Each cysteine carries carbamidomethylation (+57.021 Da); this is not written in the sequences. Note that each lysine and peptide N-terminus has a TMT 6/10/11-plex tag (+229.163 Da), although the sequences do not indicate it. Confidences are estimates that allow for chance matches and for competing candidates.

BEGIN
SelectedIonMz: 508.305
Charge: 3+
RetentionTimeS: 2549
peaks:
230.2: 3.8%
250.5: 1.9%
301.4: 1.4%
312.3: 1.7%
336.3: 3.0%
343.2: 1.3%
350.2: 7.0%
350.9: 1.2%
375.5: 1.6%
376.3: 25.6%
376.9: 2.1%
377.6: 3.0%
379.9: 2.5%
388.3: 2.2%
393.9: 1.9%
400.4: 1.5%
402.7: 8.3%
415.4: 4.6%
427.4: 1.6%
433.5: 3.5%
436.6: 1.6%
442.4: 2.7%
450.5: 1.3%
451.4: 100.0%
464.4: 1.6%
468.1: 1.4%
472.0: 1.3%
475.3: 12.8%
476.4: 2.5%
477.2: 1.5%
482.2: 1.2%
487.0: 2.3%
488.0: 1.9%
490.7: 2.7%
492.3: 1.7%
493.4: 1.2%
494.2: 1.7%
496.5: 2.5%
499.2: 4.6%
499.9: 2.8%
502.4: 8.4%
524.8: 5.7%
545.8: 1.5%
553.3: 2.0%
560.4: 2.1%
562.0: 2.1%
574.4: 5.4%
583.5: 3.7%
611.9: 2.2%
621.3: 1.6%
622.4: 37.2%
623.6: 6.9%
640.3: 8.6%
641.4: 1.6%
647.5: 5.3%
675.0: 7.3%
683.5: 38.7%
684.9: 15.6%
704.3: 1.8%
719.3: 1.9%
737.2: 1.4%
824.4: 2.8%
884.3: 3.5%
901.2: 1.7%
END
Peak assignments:
451.4,b(6) 2+
622.4,y(3)
376.3,y(1)
475.3,y(2)
502.4,prec-H2O 3+
350.2,b(4) 2+
524.8,b(7) 2+
574.4,b(8) 2+
499.2,b(2)
824.4,y(5)
476.4,y(2) 13C
553.3,b(3)-NH3
Candidate peptides: {"LRAESDFVK": "confident, 99%"}
Molecular formula: C63[13C]8H117N15[15N]2O19 | Taxon: Homo sapiens | Measured neutral mass: 1521.893 Da | Residues whose order the peaks leave open: L1-R2, A3-E4, S5-D6

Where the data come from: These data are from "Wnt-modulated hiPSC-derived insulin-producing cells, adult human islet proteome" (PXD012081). Source organism: Homo sapiens. Sample conditions: run type: fraction series; material: hiPSC-derived pancreatic endocrine cells and adult pancreatic islets (mixed in TMT pool); extract: basic pH reversed-phase peptide fraction. Proteins were subjected to digestion with trypsin. Tandem mass spectra were obtained on Orbitrap Fusion by means of CID fragmentation. Low-resolution MS/MS; allow 0.5 m/z on fragment masses.